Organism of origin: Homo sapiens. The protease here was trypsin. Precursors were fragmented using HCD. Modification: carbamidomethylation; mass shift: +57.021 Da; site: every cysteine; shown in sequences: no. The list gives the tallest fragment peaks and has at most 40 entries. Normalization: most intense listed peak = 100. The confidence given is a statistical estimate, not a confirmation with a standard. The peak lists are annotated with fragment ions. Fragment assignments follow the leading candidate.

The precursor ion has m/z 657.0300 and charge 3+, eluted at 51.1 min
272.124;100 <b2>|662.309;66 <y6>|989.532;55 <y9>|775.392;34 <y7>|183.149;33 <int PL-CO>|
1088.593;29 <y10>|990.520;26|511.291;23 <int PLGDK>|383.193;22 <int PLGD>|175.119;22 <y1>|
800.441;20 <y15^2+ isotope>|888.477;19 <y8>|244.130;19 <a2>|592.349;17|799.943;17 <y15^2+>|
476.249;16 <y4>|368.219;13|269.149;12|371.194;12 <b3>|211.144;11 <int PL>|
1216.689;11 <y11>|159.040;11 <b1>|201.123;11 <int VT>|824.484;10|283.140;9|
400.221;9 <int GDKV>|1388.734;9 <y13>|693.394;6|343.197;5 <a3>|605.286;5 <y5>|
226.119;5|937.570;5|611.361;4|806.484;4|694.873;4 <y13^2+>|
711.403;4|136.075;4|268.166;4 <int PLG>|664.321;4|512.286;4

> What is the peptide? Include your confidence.
(carb)-DLVPLGDKVTILGETAER [strong, 90%]

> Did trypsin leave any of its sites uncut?
Yes: after K8 (1 in all).

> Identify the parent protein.
Spectrin alpha chain, erythrocytic 1 (SPTA1, P02549), residues 1231 to 1248.

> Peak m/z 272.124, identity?
m/z 272.124 is labelled b2, which refers to the first 2 residues (DL), charge 1+.

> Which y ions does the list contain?
y1, y4, y5, y6, y7, y8, y9, y10, y11, y13 and y15.